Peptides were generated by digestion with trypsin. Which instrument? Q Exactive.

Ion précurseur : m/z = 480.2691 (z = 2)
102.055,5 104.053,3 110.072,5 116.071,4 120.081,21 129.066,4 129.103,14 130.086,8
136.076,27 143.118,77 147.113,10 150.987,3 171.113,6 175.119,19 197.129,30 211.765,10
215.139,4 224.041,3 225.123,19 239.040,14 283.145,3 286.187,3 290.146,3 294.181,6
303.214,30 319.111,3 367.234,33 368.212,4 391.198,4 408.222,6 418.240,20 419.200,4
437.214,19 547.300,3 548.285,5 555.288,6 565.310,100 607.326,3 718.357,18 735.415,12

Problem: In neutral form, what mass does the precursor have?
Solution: In daltons, 958.524, from (m/z − 1.00728) × 2.

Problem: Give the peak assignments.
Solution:
mz,ion
147.113,y1
303.214,y2
418.240,y3
565.310,y4
735.415,y6
368.212,y6++
225.123,b2
129.103,y1-H2O
130.086,y1-NH3
286.187,y2-NH3
547.300,y4-H2O
548.285,y4-NH3
197.129,a2
143.118,int LG-CO
171.113,int LG
120.081,imm. F

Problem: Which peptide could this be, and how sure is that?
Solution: [Gln->pyro-Glu]-QLGIFDRK
Confidence in the match: 99%
Runners-up: none